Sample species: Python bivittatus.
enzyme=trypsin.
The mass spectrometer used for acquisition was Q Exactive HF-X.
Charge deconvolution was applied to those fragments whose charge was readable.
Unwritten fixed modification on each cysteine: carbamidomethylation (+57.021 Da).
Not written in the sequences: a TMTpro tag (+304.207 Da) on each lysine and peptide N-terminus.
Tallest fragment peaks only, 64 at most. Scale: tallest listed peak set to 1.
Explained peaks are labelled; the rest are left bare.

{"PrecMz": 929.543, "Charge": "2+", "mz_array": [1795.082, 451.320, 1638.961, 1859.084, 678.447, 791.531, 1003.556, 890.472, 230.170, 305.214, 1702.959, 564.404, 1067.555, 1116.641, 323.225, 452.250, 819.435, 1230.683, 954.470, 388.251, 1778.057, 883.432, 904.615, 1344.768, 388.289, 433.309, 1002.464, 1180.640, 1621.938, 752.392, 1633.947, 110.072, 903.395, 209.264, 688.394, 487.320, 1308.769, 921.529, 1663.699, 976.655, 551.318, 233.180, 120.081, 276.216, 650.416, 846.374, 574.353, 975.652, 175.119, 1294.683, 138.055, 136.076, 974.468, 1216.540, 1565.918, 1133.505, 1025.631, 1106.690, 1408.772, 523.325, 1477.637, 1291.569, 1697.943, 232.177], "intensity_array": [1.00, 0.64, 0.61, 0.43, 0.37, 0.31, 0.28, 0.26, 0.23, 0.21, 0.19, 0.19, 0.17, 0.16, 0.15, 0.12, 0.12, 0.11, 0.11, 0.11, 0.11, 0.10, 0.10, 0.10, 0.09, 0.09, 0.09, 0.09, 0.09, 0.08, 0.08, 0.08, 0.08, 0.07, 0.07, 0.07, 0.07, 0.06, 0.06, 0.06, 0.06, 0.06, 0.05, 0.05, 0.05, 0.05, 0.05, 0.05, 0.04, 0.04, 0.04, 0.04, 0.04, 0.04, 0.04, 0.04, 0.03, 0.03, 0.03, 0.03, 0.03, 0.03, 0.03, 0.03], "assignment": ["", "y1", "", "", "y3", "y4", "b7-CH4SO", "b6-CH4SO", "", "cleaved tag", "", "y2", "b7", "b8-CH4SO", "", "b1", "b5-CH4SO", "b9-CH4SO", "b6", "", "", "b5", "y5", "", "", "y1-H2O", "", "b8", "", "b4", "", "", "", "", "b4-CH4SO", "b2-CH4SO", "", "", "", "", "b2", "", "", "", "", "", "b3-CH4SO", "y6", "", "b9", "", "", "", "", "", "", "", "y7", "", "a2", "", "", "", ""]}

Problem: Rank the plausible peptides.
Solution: M[+15.9949]VSNMAIINIK, 0.99